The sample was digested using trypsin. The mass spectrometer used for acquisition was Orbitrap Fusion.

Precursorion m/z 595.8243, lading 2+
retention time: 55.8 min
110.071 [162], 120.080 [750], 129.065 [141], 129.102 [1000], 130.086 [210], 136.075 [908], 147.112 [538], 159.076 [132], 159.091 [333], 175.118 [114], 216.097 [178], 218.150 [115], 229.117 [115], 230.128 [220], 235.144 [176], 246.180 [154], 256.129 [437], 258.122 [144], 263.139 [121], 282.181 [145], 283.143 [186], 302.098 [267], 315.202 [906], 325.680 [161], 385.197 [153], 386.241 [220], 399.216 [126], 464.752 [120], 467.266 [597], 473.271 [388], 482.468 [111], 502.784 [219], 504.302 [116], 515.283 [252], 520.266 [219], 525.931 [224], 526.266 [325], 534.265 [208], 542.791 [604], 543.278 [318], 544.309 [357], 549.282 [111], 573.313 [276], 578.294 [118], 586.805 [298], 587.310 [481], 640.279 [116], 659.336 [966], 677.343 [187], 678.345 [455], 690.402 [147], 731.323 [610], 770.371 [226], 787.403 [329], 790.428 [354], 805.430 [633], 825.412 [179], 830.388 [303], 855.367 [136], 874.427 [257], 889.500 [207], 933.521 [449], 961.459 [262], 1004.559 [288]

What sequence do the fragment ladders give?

Precursor: m/z 595.8243; charge: 2+; neutral mass: 1189.634 Da.

From the C-terminus, the y series, with water plus one proton (19.018) as its origin:
y1 147.112: +128.094 = K
y2 246.180: +99.068 = V
y ion 690.402: +444.222 = a gap (residues unknown)
y ion 805.430: +115.028 = D
y ion 933.521: +128.091 = K
y ion 1004.559: +71.038 = A
From the end of the y ladder to the whole peptide (MH+): 186.08 = W

b series (read from the N-terminus; start 1.007, a proton):
b2 258.122: +257.115 = a gap that fits A + W, or E + Q (order open)
b ion 731.323: +473.201 = a gap (residues unknown)

From b 731.323, y 690.402 and the neutral mass: 230.08 = a gap that fits E + T (order open)
From b 731.323, y 246.180 and the neutral mass: 214.15 = a gap that fits L/I + T (order open)

These singly charged ions give only part of the sequence: WAKD[230.08 Da][214.15 Da]VK.

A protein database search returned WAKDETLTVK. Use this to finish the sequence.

230.08 Da is ET, whose residues add up to 230.090.
214.15 Da is LT, whose residues add up to 214.132.
Calculated mass 1189.634 Da; observed 1189.634 Da.

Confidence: 0.99
Annotated peaks:
ion	m/z
y1 +K	147.112
y2 +V	246.180
y6	690.402
y7 +D	805.430
y8 +K	933.521
y8^2	467.266
y9 +A	1004.559
y9^2	502.784
b2 +WA	258.122
b6	731.323
y1-18	129.102
y1-17	130.086
a2	230.128
parent-17^2	587.310
imm W	159.091
Likely also present: GTKEVYFSSQDASAPAK, charge 3, m/z 595.96; its peaks: b2 159.076, y2 218.150, y3 315.202, y4 386.241, y5 473.271, b5 515.283, y6 544.309, y7 659.336, b6 678.345, b7 825.412, y9 874.427, y10 961.459